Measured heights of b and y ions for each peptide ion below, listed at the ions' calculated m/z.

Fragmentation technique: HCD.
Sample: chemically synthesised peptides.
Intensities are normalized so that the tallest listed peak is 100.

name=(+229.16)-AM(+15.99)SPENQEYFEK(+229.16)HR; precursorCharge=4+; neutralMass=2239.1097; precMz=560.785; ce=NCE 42
156.593=1 y(2)++
175.119=68 y(1)
301.207=90 b(1)
312.178=14 y(2)
335.222=30 y(3)++
399.743=15 y(4)++
413.222=1 y(7)+++
448.243=73 b(2)
473.277=33 y(5)++
535.275=100 b(3)
554.809=52 y(6)++
619.330=25 y(7)++
683.359=11 y(8)++
740.381=13 y(9)++
761.370=14 b(5)
798.478=3 y(4)
804.902=3 y(10)++
875.413=3 b(6)
945.547=4 y(5)
1108.610=3 y(6)
1237.653=1 y(7)

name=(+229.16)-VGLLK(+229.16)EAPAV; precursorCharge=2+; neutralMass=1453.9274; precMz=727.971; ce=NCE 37
189.123=3 y(2)
286.176=27 y(3)
329.239=34 b(1)
357.213=4 y(4)
386.260=16 b(2)
485.347=22 b(5)++
499.344=21 b(3)
549.868=100 b(6)++
585.387=94 b(7)++
612.428=13 b(4)
633.913=9 b(8)++
669.431=21 b(9)++
843.514=6 y(6)
956.598=4 y(7)
969.686=2 b(5)
1069.682=2 y(8)
1098.729=6 b(6)
1126.703=12 y(9)
1169.766=6 b(7)

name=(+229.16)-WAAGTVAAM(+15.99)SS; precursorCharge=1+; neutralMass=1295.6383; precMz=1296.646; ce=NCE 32
340.117=3 y(3)
416.250=43 b(1)
487.287=45 b(2)
558.324=44 b(3)
581.260=3 y(6)
615.345=29 b(4)
716.393=84 b(5)
815.461=83 b(6)
886.498=100 b(7)
957.536=70 b(8)
1104.571=11 b(9)
1191.603=5 b(10)

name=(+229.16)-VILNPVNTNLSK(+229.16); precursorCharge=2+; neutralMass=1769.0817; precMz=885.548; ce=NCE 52
329.239=100 b(1)
376.276=7 y(1)
442.323=37 b(2)
463.308=7 y(2)
555.407=9 b(3)
576.392=2 y(3)
669.450=7 b(4)

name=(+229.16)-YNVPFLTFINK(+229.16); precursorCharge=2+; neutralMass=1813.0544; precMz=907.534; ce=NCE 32
376.276=18 y(1)
393.234=24 b(1)
490.319=28 y(2)
507.276=64 b(2)
603.403=14 y(3)
604.866=4 y(8)++
606.345=100 b(3)
703.398=2 b(4)
750.471=16 y(4)
850.466=10 b(5)
851.519=22 y(5)
963.550=12 b(6)
964.603=12 y(6)
1064.598=8 b(7)
1111.671=6 y(7)
1208.724=88 y(8)
1211.666=6 b(8)
1307.792=6 y(9)
1324.750=6 b(9)
1421.835=8 y(10)
1438.793=2 b(10)

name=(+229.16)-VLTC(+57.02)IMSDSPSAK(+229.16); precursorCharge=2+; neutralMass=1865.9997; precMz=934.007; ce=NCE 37
329.239=64 b(1)
376.276=100 y(1)
442.323=38 b(2)
447.313=62 y(2)
534.345=8 y(3)
543.370=22 b(3)
631.398=49 y(4)
703.401=32 b(4)
718.430=61 y(5)
816.485=22 b(5)
833.457=11 y(6)
920.489=17 y(7)
947.526=18 b(6)
1034.558=5 b(7)
1051.529=18 y(8)
1149.585=26 b(8)
1164.613=7 y(9)
1236.617=7 b(9)
1324.644=8 y(10)
1333.669=3 b(10)
1420.701=3 b(11)
1425.692=12 y(11)
1538.776=7 y(12)

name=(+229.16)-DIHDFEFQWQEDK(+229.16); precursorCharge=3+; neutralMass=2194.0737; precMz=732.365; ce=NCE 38
298.174=19 b(3)++
345.197=19 b(1)
355.687=100 b(4)++
376.276=46 y(1)
429.221=31 b(5)++
458.281=21 b(2)
491.303=27 y(2)
493.743=86 b(6)++
567.277=20 b(7)++
595.340=14 b(3)
620.345=38 y(3)
631.306=9 b(8)++
710.367=32 b(4)
748.404=26 y(4)
788.375=1 b(10)++
857.435=7 b(5)
934.483=19 y(5)
986.478=15 b(6)
1062.542=3 y(6)
1133.547=5 b(7)
1209.610=1 y(7)
1261.605=4 b(8)

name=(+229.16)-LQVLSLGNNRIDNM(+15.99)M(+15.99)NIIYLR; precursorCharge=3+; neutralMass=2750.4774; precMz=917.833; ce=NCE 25
175.119=23 y(1)
343.254=26 b(1)
451.266=8 y(3)
471.313=10 b(2)
570.381=13 b(3)
662.899=8 b(10)++
683.465=13 b(4)
770.497=5 b(5)
776.954=100 b(12)++
833.976=5 b(13)++
907.493=5 b(14)++
934.959=5 y(15)++
991.501=5 y(16)++
1035.017=5 y(17)++
1038.032=5 b(16)++
1091.559=8 y(18)++
1094.574=5 b(17)++
1141.093=10 y(19)++
1151.116=5 b(18)++
1199.591=23 y(9)
1205.122=13 y(20)++
1289.190=10 b(20)++

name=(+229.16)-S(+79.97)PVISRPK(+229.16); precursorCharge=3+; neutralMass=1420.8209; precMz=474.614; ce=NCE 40
237.168=17 y(2)++
315.218=3 y(3)++
358.734=11 y(4)++
376.276=26 y(1)
397.169=31 b(1)
415.276=20 y(5)++
464.811=7 y(6)++
473.328=100 y(2)
513.337=91 y(7)++
593.290=13 b(3)
706.374=4 b(4)
716.462=2 y(4)
829.546=3 y(5)
928.614=2 y(6)

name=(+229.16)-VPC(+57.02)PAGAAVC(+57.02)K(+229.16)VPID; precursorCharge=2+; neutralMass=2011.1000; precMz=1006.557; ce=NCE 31
329.239=92 b(1)
344.182=11 y(3)
426.291=2 b(2)
443.250=2 y(4)
586.322=10 b(3)
713.900=9 y(12)++
754.412=5 b(5)
785.436=37 b(11)++
793.915=1 y(13)++
800.508=4 y(5)
811.433=1 b(6)
834.970=100 b(12)++
842.442=27 y(14)++
882.471=4 b(7)
883.497=4 b(13)++
940.039=25 b(14)++
953.508=3 b(8)
960.539=11 y(6)
1052.576=4 b(9)
1059.607=5 y(7)
1130.644=3 y(8)
1201.681=1 y(9)
1212.607=2 b(10)
1258.703=6 y(10)
1329.740=2 y(11)
1426.793=11 y(12)
1683.876=17 y(14)

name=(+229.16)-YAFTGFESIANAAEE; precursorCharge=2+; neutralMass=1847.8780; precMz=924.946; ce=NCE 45
148.060=10 y(1)
393.234=48 b(1)
464.271=63 b(2)
611.339=48 b(3)
712.387=36 b(4)
769.408=100 b(5)
916.477=33 b(6)
1045.519=20 b(7)
1132.551=16 b(8)

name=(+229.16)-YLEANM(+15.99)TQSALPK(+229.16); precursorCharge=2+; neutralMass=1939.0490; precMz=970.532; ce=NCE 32
376.276=7 y(1)
393.234=15 b(1)
473.328=100 y(2)
506.318=11 b(2)
586.413=12 y(3)
635.360=20 b(3)
657.450=6 y(4)
706.397=11 b(4)
744.482=9 y(5)
820.440=12 b(5)
872.540=7 y(6)
967.476=4 b(6)
973.588=6 y(7)
1068.523=3 b(7)
1120.623=1 y(8)
1196.582=3 b(8)
1234.666=1 y(9)
1283.614=3 b(9)
1305.703=2 y(10)
1354.651=6 b(10)
1434.746=1 y(11)
1467.735=10 b(11)
1547.830=1 y(12)

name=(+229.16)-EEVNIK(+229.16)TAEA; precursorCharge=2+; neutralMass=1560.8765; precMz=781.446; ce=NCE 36
359.213=56 b(1)
488.255=100 b(2)
586.358=72 b(6)++
587.324=44 b(3)
636.882=61 b(7)++
672.400=55 b(8)++
701.367=83 b(4)
736.922=74 b(9)++
748.440=42 y(5)
814.451=53 b(5)
861.524=18 y(6)
975.567=30 y(7)
1074.636=20 y(8)
1203.678=17 y(9)

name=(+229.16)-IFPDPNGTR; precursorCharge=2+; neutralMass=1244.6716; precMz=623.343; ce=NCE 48
175.119=35 y(1)
276.167=4 y(2)
333.188=8 y(3)
343.254=52 b(1)
447.231=3 y(4)
490.323=25 b(2)
544.284=100 y(5)
702.402=15 b(4)
756.363=1 y(7)